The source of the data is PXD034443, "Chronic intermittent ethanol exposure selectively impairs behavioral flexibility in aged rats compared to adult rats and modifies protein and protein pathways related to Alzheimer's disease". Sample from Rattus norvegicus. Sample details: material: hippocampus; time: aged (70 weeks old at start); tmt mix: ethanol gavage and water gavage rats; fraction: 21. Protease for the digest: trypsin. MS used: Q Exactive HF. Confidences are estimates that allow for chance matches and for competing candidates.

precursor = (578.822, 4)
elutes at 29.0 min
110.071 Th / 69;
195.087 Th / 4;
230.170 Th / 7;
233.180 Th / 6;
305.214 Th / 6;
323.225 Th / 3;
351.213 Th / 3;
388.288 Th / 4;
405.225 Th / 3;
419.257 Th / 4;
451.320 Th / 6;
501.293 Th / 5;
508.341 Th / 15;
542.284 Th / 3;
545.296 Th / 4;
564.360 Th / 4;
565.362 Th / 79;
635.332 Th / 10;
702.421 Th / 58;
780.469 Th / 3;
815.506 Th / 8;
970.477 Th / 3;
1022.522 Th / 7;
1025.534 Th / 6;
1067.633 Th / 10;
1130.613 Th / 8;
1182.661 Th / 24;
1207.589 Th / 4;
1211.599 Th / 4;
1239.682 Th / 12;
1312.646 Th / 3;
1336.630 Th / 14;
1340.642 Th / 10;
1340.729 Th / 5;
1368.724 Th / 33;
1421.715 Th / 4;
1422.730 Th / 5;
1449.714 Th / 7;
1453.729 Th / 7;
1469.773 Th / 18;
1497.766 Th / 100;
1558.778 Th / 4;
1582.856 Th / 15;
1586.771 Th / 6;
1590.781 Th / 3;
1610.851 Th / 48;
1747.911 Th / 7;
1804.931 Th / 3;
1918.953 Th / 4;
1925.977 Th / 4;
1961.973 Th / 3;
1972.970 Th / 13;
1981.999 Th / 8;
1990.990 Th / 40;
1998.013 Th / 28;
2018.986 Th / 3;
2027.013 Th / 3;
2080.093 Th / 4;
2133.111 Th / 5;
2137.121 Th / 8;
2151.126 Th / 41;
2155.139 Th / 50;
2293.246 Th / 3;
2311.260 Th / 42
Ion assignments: {"Imm-H": 110.071, "HG internal": 195.087, "cleaved tag": 305.214, "b1": 419.257, "y1": 451.320, "y2": 508.341, "y3": 565.362, "b3": 635.332, "y4": 702.421, "y5": 815.506, "b4": 1067.633, "y8": 1130.613, "b5": 1182.661, "b6": 1239.682, "a7": 1340.729, "b7": 1368.724, "a8": 1469.773, "b8": 1497.766, "a9": 1582.856, "b9": 1610.851, "b10": 1747.911, "b11": 1804.931}
Proposed sequence: [TMTpro]-NTDK[TMTpro]N[Deamidated]GEELHGGK[TMTpro]
Confidence: 0.99
Modifications: a TMTpro tag on the N-terminus, a TMTpro tag on K4, deamidation on N5 and a TMTpro tag on K13 | Molecular formula: C80[13C]21H165N21[15N]6O33 | Calculated mass: 2311.2590 Da | Cleavages seen: 11 of 12 | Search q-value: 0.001 | Protein match: Vacuolar protein sorting-associated protein 35 (Vps35, A0A8I6AI89) | Protein's organism: Rattus norvegicus